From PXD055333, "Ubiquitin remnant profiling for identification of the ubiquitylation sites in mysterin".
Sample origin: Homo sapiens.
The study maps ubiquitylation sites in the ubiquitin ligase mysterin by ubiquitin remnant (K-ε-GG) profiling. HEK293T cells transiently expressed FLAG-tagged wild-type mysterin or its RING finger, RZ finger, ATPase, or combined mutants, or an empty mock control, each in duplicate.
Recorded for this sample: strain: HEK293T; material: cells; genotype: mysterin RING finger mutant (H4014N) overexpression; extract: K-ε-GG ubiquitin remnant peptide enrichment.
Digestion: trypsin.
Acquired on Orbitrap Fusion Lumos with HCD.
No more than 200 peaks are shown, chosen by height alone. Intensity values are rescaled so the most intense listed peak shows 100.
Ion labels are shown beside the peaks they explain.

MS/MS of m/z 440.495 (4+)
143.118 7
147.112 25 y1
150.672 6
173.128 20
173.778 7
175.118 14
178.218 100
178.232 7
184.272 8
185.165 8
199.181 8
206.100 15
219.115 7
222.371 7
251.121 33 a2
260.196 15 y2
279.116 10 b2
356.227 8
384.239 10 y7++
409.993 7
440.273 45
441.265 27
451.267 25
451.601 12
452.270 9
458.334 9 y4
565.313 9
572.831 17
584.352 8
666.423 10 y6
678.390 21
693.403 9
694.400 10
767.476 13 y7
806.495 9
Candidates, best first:
1. MFAK[GG]GTEITHAVVIK (very strong, 99%)
Modified residues: a diglycine remnant of ubiquitin on K4; Share of listed intensity explained: 22%; Bond coverage: 6 of 14